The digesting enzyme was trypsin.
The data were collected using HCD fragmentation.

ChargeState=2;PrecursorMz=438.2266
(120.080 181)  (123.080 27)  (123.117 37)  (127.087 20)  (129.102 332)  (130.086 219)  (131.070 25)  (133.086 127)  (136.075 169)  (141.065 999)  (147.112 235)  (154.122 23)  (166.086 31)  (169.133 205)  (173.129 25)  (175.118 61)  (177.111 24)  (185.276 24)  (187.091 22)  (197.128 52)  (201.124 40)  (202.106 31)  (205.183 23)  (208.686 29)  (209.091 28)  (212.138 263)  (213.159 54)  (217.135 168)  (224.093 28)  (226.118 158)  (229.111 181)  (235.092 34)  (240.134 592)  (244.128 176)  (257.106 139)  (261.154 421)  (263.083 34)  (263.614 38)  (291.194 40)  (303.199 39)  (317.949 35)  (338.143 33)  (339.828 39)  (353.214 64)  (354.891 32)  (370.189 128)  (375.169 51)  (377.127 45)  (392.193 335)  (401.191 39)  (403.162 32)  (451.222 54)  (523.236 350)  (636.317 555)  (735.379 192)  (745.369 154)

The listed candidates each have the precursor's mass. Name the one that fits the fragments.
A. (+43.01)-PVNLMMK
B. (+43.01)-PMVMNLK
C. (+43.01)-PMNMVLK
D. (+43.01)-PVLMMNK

D: (+43.01)-PVLMMNK.

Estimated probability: 99%
Peak annotations:
147.112 → y1 +K
261.154 → y2 +N
392.193 → y3 +M
523.236 → y4 +M
636.317 → y5 +L
735.379 → y6 +V
141.065 → b1 +(+43.01)-P
240.134 → b2 +V
353.214 → b3 +L
129.102 → y1-18
130.086 → y1-17
244.128 → y2-17
375.169 → y3-17
212.138 → a2
213.159 → VL internal
377.127 → MMN internal